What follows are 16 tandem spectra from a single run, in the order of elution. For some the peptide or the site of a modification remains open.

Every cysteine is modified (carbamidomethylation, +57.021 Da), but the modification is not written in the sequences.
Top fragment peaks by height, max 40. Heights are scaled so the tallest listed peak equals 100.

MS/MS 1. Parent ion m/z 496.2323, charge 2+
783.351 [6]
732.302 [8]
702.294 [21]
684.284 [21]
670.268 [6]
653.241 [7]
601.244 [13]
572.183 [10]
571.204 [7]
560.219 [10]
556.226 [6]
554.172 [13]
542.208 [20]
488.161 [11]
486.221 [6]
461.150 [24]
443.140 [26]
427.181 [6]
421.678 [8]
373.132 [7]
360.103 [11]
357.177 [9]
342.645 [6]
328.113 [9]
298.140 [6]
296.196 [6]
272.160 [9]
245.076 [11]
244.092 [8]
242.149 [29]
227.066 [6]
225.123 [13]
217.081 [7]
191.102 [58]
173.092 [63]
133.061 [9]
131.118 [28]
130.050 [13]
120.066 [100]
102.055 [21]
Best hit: LQDEDTVAT, secure, 99%
PTMs: none
Share of listed intensity explained: 70%
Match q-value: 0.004
Neutral mass: 990.450 Da
Order taken from the database: L1-Q2
Fragment annotation: 120.066 = y1 | 191.102 = y2 | 242.149 = b2 | 357.177 = b3 | 486.221 = b4 | 601.244 = b5 | 702.294 = b6 | 102.055 = y1-H2O | 173.092 = y2-H2O | 272.160 = y3-H2O | 732.302 = y7-H2O | 225.123 = b2-NH3 | 684.284 = b6-H2O | 783.351 = b7-H2O | 217.081 = internal DT | 227.066 = internal DE-H2O | 244.092 = internal QD | 245.076 = internal DE | 360.103 = internal DED | 373.132 = internal QDE | 461.150 = internal DEDT | 488.161 = internal QDED

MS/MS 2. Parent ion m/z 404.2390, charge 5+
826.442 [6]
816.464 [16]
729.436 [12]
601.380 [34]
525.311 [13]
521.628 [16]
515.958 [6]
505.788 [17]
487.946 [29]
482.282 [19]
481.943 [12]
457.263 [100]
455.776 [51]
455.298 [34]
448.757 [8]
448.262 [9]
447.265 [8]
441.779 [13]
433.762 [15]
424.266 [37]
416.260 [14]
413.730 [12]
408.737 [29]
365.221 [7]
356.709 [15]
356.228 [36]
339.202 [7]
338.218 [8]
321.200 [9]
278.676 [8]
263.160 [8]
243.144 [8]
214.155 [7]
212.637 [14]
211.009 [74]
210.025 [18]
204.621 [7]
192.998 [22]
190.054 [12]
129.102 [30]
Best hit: KNIVTPRTPPPSQGKGR[+14.0157]GL, probable, 85%
PTMs: methylation on R17
Share of listed intensity explained: 57%
Neutral mass: 2016.159 Da
Order taken from the database: K1-N2, P6-T8, G14-K15, G16-L19
Fragment annotation: 416.260 = y4 | 601.380 = y6 | 729.436 = y7 | 365.221 = y7 2+ | 816.464 = y8 | 408.737 = y8 2+ | 457.263 = y9 2+ | 505.788 = y10 2+ | 487.946 = y14 3+ | 521.628 = y15 3+ | 243.144 = b2 | 356.228 = b3 | 455.298 = b4 | 278.676 = b5 2+ | 455.776 = b8 2+ | 356.709 = y7-NH3 2+ | 448.262 = y9-H2O 2+ | 338.218 = b3-H2O | 339.202 = b3-NH3 | 447.265 = b8-NH3 2+

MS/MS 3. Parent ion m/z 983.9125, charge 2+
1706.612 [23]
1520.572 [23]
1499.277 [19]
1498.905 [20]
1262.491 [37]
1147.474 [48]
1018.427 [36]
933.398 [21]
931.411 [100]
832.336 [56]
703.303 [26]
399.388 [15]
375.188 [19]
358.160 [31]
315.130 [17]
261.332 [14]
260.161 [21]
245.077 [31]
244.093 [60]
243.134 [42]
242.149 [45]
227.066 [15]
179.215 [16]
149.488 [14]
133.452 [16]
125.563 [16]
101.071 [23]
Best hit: SSAARDDEVSEDEEADQL picked at isotope +1, secure, 99%
PTMs: none
Share of listed intensity explained: 76%
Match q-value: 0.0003
Neutral mass: 1965.810 Da (M+1 peak)
Order taken from the database: S1-D7, Q17-L18
Fragment annotation: 260.161 = y2 | 375.188 = y3 | 703.303 = b7 | 832.336 = b8 | 931.411 = b9 | 1018.427 = b10 | 1147.474 = b11 | 1262.491 = b12 | 1520.572 = b14 | 242.149 = y2-H2O | 243.134 = y2-NH3 | 358.160 = y3-NH3 | 227.066 = internal DE-H2O | 244.093 = internal DQ | 245.077 = internal DE | 101.071 = Q immonium

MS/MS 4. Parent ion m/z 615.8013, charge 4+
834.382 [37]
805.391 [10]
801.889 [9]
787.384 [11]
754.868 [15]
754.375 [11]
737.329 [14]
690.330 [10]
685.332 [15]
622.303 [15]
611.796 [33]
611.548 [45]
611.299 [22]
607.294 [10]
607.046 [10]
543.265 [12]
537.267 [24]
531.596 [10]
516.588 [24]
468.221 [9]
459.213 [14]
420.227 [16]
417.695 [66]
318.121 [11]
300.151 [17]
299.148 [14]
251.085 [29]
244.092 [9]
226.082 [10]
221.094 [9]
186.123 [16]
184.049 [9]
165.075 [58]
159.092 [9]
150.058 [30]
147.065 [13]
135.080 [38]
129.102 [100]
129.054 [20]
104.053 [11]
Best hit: QDIKKPAEDEWGKTPDAMKAAM, probable, 90%
PTMs: none
Share of listed intensity explained: 49%
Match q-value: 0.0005
Neutral mass: 2459.176 Da
Order taken from the database: Q1-D2, I3-K13, A17-M18, K19-A20
Fragment annotation: 150.058 = y1 | 221.094 = y2 | 420.227 = y4 | 622.303 = y6 | 737.329 = y7 | 834.382 = y8 | 417.695 = y8 2+ | 468.221 = y9 2+ | 244.092 = b2 | 459.213 = y9-H2O 2+ | 226.082 = b2-H2O | 690.330 = b12-H2O 2+ | 754.375 = b13-H2O 2+ | 754.868 = b13-NH3 2+ | 805.391 = b14-NH3 2+ | 611.299 = precursor-H2O 4+ | 611.548 = precursor-NH3 4+ | 186.123 = internal GK | 104.053 = M immonium | 159.092 = W immonium | 611.796 = precursor-NH3 4+ isotope

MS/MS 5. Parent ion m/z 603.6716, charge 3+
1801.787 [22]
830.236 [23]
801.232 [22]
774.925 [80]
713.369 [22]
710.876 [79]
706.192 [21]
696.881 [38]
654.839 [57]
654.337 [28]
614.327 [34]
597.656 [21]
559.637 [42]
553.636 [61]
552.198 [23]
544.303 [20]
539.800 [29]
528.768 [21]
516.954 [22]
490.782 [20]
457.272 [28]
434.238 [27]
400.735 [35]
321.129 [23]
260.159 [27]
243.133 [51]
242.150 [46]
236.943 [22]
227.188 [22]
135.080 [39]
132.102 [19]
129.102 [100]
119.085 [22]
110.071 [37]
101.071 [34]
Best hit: RDVKDTILHDNLKQL picked at isotope +1, secure, 99%
PTMs: none
Share of listed intensity explained: 50%
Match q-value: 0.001
Neutral mass: 1807.993 Da (M+1 peak)
Order taken from the database: R1-D5, T6-I7, D10-N11
Fragment annotation: 132.102 = y1 | 260.159 = y2 | 434.238 = y7 2+ | 490.782 = y8 2+ | 614.327 = b5 | 539.800 = b9 2+ | 654.337 = b11 2+ | 710.876 = b12 2+ | 774.925 = b13 2+ | 242.150 = y2-H2O | 243.133 = y2-NH3 | 713.369 = y6-NH3 | 597.656 = precursor-NH3 3+ | 101.071 = Q immonium | 110.071 = H immonium | 654.839 = b11 2+ isotope

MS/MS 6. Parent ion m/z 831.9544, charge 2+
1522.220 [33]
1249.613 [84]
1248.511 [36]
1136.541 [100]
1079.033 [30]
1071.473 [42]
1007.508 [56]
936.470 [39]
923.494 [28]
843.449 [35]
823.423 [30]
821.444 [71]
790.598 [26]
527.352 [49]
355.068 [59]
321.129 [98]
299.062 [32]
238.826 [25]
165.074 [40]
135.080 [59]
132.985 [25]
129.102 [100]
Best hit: KTALLEAN[+0.9840]STPVRVY, probable, 90%
PTMs: deamidation on N8
Share of listed intensity explained: 29%
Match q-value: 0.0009
Neutral mass: 1661.894 Da
Order taken from the database: K1-L5, S9-Y15
Fragment annotation: 821.444 = y7 | 936.470 = y8 | 1007.508 = y9 | 1136.541 = y10 | 527.352 = b5

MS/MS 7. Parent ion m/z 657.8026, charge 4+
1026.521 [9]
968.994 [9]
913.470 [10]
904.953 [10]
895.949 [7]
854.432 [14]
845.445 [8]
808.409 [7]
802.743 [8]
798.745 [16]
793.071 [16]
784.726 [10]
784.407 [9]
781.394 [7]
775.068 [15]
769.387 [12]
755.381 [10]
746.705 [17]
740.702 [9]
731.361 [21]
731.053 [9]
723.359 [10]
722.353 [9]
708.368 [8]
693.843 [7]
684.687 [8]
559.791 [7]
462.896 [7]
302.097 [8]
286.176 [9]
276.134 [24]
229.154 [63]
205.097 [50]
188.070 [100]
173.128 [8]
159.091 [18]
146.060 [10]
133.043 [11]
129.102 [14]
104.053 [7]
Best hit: GTKIKDAMICAGASGVSSCMGDSGGPL picked at isotope +1, uncertain, 60%
Neutral mass: 2627.181 Da (M+1 peak)
Fragment annotation: 229.154 = y2 | 286.176 = y3 | 845.445 = b8 | 559.791 = b10 2+ | 731.361 = b15 2+ | 693.843 = b14-H2O 2+ | 722.353 = b15-H2O 2+ | 104.053 = M immonium | 133.043 = C(cam) immonium

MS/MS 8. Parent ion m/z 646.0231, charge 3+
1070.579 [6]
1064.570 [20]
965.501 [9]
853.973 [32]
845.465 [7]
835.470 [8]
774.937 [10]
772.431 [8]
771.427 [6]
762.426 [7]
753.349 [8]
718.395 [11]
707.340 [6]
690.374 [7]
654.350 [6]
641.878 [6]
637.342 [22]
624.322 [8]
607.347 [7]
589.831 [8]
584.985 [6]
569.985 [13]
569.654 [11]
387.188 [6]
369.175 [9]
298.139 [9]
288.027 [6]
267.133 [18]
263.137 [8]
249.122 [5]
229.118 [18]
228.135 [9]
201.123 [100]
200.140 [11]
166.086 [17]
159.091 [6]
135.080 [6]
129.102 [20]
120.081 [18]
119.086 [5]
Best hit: DISAIKEIRLGKNTETF picked at isotope +1, probable, 90%
PTMs: none
Share of listed intensity explained: 61%
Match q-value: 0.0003
Neutral mass: 1935.047 Da (M+1 peak)
Order taken from the database: S3-A4, I8-E15
Fragment annotation: 166.086 = y1 | 267.133 = y2 | 589.831 = y10 2+ | 654.350 = y11 2+ | 718.395 = y12 2+ | 774.937 = y13 2+ | 853.973 = y15 2+ | 569.654 = y15 3+ | 607.347 = y16 3+ | 229.118 = b2 | 387.188 = b4 | 249.122 = y2-H2O | 845.465 = y15-NH3 2+ | 298.139 = b3-H2O | 369.175 = b4-H2O | 201.123 = a2 | 120.081 = F immonium | 569.985 = y15 3+ isotope

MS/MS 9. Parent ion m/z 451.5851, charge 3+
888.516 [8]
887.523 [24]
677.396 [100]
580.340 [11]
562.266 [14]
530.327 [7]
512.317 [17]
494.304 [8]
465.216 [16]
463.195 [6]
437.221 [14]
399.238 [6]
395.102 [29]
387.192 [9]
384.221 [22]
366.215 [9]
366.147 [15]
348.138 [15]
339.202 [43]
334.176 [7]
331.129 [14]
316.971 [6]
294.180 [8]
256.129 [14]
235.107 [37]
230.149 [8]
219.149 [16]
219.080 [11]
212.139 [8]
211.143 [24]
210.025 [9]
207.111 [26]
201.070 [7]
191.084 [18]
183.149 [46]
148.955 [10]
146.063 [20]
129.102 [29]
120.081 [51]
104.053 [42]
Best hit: MSFVPIPGTKKF picked at isotope +1, secure, 99%
PTMs: none
Share of listed intensity explained: 73%
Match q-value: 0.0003
Neutral mass: 1351.733 Da (M+1 peak)
Order taken from the database: M1-S2, G8-K10, K11-F12
Fragment annotation: 294.180 = y2 | 580.340 = y5 | 677.396 = y6 | 339.202 = y6 2+ | 219.080 = b2 | 366.147 = b3 | 465.216 = b4 | 562.266 = b5 | 201.070 = b2-H2O | 348.138 = b3-H2O | 191.084 = a2 | 437.221 = a4 | 183.149 = internal PI-CO | 207.111 = internal SF-CO | 211.143 = internal PI | 212.139 = internal TK-H2O | 230.149 = internal TK | 235.107 = internal SF | 256.129 = internal PGT | 334.176 = internal SFV | 384.221 = internal PGTK | 512.317 = internal PGTKK | 104.053 = M immonium | 120.081 = F immonium

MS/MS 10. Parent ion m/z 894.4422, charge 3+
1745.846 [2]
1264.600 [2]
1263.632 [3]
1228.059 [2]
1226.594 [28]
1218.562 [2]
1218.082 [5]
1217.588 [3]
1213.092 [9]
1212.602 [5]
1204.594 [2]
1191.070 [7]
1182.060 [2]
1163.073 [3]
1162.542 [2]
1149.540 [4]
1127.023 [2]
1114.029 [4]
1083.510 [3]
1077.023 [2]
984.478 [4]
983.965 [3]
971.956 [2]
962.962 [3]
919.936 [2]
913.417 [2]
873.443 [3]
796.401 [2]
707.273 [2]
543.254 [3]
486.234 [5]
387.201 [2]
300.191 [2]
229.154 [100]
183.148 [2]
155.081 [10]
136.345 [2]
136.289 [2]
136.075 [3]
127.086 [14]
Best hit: GPPYAGPGVTHVIVREDPCYSAGAPL picked at isotope +1, probable, 90%
PTMs: only the fixed ones
Share of listed intensity explained: 76%
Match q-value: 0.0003
Neutral mass: 2680.305 Da (M+1 peak)
Order taken from the database: G1-P2, P3-A5, P7-V9, T10-D17, P18-Y20, P25-L26
Fragment annotation: 229.154 = y2 | 300.191 = y3 | 1263.632 = y24 2+ | 155.081 = b2 | 486.234 = b5 | 543.254 = b6 | 796.401 = b9 | 873.443 = b17 2+ | 1083.510 = b20 2+ | 1127.023 = b21 2+ | 1162.542 = b22 2+ | 1191.070 = b23 2+ | 1226.594 = b24 2+ | 1182.060 = b23-H2O 2+ | 1217.588 = b24-H2O 2+ | 1218.082 = b24-NH3 2+ | 127.086 = a2 | 136.075 = Y immonium

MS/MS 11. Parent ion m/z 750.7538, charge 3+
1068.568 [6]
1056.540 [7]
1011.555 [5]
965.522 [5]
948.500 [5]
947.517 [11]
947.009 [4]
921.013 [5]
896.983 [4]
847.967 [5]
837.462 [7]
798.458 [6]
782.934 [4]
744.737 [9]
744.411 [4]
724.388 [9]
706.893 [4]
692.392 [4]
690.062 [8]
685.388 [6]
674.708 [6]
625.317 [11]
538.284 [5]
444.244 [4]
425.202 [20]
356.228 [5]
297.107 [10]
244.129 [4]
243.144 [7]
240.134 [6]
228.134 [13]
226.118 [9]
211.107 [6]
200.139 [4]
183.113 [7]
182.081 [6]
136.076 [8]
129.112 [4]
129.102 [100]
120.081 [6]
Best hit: LNKTDLLEEKVQIVSIKDY picked at isotope +2, secure, 99%
PTMs: none
Share of listed intensity explained: 46%
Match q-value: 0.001
Neutral mass: 2249.240 Da (M+2 peak)
Order taken from the database: L1-N2, T4-L6, K10-V11
Fragment annotation: 182.081 = y1 | 297.107 = y2 | 425.202 = y3 | 538.284 = y4 | 625.317 = y5 | 724.388 = y6 | 837.462 = y7 | 965.522 = y8 | 947.009 = y16 2+ | 228.134 = b2 | 356.228 = b3 | 685.388 = b6 | 798.458 = b7 | 1056.540 = b9 | 947.517 = y8-H2O | 948.500 = y8-NH3 | 211.107 = b2-NH3 | 200.139 = a2 | 744.411 = precursor-NH3 3+ | 243.144 = internal NK | 244.129 = internal KD | 444.244 = internal SIKD | 136.076 = Y immonium

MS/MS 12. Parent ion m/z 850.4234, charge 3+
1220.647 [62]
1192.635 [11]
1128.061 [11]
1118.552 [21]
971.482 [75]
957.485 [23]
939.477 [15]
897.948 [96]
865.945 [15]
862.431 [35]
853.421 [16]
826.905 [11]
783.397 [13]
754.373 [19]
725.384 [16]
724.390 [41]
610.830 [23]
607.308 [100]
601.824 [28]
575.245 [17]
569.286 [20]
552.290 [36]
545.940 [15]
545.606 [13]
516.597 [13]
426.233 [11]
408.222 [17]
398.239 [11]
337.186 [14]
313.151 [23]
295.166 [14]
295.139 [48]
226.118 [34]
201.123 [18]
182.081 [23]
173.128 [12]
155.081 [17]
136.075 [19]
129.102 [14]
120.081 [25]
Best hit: RPSFVHPGAATVPTM[+15.9949]SAAFPGASLY picked at isotope +1, probable, 90%
PTMs: oxidation on M15
Share of listed intensity explained: 76%
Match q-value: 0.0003
Neutral mass: 2548.248 Da (M+1 peak)
Order taken from the database: R1-H6, P7-V12, P13-M15, P20-S23
Fragment annotation: 182.081 = y1 | 295.166 = y2 | 607.308 = y6 | 754.373 = y7 | 724.390 = b6 | 1220.647 = b12 | 610.830 = b12 2+ | 783.397 = b15 2+ | 826.905 = b16 2+ | 862.431 = b17 2+ | 897.948 = b18 2+ | 971.482 = b19 2+ | 552.290 = b11-H2O 2+ | 601.824 = b12-H2O 2+ | 853.421 = b17-H2O 2+ | 1118.552 = b23-H2O 2+ | 155.081 = internal PG | 173.128 = internal TV-CO | 201.123 = internal TV | 226.118 = internal PGA | 313.151 = internal PGAS | 426.233 = internal PGASL | 575.245 = internal PTM[+15.9949]SAA | 120.081 = F immonium | 136.075 = Y immonium

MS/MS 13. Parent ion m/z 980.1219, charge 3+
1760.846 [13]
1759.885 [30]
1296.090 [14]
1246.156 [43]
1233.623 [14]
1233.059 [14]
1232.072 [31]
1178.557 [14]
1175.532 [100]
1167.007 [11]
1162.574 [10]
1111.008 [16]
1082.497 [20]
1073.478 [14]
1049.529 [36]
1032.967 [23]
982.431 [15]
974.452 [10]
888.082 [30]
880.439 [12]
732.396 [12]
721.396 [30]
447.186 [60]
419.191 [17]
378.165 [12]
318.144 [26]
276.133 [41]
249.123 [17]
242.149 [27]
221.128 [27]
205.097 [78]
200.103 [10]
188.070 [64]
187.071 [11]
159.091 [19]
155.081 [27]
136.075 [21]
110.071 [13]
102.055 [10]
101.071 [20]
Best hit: TFEEAAKECENQDARLATVGELQAAW picked at isotope +1, favoured, 75%; or TFEEAAKECENQDARLATVGELQ[+0.9840]AAW, outside chance, 15%
Neutral mass: 2937.344 Da (M+1 peak)
Fragment annotation for the leading candidate: 205.097 = y1 | 276.133 = y2 | 249.123 = b2 | 378.165 = b3 | 1032.967 = b18 2+ | 1082.497 = b19 2+ | 1111.008 = b20 2+ | 1175.532 = b21 2+ | 1232.072 = b22 2+ | 221.128 = a2 | 187.071 = internal DA | 200.103 = internal QA | 242.149 = internal LQ | 101.071 = Q immonium | 102.055 = E immonium | 159.091 = W immonium

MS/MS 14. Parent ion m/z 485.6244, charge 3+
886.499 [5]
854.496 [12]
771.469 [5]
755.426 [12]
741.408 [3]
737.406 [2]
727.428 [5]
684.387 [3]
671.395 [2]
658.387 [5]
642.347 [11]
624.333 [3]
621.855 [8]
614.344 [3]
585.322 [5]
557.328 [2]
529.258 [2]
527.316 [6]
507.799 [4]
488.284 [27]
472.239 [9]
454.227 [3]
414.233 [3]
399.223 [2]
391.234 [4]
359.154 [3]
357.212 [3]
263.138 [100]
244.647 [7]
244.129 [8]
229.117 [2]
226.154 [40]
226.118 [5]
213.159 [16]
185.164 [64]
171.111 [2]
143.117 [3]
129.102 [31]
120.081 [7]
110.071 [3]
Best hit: IVLDKDLGIPKPF, secure, 99%
PTMs: none
Share of listed intensity explained: 78%
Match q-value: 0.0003
Neutral mass: 1453.851 Da
Order taken from the database: L3-D4, P12-F13
Fragment annotation: 263.138 = y2 | 391.234 = y3 | 488.284 = y4 | 244.647 = y4 2+ | 658.387 = y6 | 771.469 = y7 | 886.499 = y8 | 507.799 = y9 2+ | 621.855 = y11 2+ | 671.395 = y12 2+ | 213.159 = b2 | 684.387 = b6 | 854.496 = b8 | 185.164 = a2 | 143.117 = internal LG-CO | 171.111 = internal LG | 226.154 = internal PK | 229.117 = internal LD | 244.129 = internal DK | 357.212 = internal LDK | 359.154 = internal DKD | 399.223 = internal DLGI | 414.233 = internal KDLG | 472.239 = internal LDKD | 120.081 = F immonium

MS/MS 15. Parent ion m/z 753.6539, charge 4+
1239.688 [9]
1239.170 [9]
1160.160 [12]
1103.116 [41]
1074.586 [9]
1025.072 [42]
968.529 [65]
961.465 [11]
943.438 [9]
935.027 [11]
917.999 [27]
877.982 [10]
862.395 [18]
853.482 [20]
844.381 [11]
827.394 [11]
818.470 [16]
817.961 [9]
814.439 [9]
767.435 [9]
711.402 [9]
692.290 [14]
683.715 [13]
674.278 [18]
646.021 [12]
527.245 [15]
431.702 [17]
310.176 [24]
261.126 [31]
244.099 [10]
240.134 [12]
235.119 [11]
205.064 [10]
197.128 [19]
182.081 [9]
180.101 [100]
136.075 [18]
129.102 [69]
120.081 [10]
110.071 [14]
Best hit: IM[+15.9949]GSEGTLGVITEATIKIRPVPEYQKY picked at isotope +2, secure, 99%
PTMs: oxidation on M2
Share of listed intensity explained: 56%
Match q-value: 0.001
Neutral mass: 3010.586 Da (M+2 peak)
Order taken from the database: I1-M2, G3-T7, I16-V21, P22-Q25
Fragment annotation: 182.081 = y1 | 310.176 = y2 | 827.394 = y6 | 767.435 = y12 2+ | 817.961 = y13 2+ | 853.482 = y14 2+ | 917.999 = y15 2+ | 968.529 = y16 2+ | 646.021 = y16 3+ | 1025.072 = y17 2+ | 683.715 = y17 3+ | 1103.116 = y19 2+ | 261.126 = b2 | 692.290 = b7 | 862.395 = b9 | 961.465 = b10 | 197.128 = b2-CH4SO | 527.245 = b6-CH4SO | 674.278 = b7-H2O | 844.381 = b9-H2O | 205.064 = internal M[+15.9949]G | 136.075 = Y immonium

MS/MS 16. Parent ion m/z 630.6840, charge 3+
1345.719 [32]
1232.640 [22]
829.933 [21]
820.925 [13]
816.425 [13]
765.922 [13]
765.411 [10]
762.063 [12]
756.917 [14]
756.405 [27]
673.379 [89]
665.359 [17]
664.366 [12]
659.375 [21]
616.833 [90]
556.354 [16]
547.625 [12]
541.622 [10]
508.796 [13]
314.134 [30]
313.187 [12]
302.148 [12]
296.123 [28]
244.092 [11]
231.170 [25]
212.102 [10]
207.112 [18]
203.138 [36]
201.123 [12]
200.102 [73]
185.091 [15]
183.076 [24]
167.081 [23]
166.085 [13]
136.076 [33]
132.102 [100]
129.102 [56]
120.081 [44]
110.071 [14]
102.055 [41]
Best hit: TGRKIPSYITDLPSEVL picked at isotope +1, probable, 90%
PTMs: none
Share of listed intensity explained: 57%
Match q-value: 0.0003
Neutral mass: 1889.030 Da (M+1 peak)
Order taken from the database: T1-I5, P6-I9, T10-D11, P13-S14
Fragment annotation: 132.102 = y1 | 231.170 = y2 | 556.354 = b5 | 508.796 = b9 2+ | 1232.640 = b11 | 616.833 = b11 2+ | 673.379 = b12 2+ | 765.411 = b14 2+ | 829.933 = b15 2+ | 664.366 = b12-H2O 2+ | 756.405 = b14-H2O 2+ | 756.917 = b14-NH3 2+ | 820.925 = b15-H2O 2+ | 167.081 = internal PS-H2O | 185.091 = internal PS | 296.123 = internal PSE-H2O | 314.134 = internal PSE | 102.055 = E immonium | 136.076 = Y immonium

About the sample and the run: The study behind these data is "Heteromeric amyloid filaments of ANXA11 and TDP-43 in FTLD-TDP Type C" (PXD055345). Sampled organism(s): Homo sapiens. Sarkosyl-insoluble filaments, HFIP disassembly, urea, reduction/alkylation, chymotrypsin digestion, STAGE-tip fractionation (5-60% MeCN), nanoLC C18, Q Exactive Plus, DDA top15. Recorded for this sample: material: prefrontal cortex, sarkosyl-insoluble filament extract; clinical group: FTLD-TDP type C; extract: sarkosyl-insoluble, chymotrypsin digest; fraction: 5. The protease used was chymotrypsin. Instrument = Q Exactive Plus; fragmentation = HCD.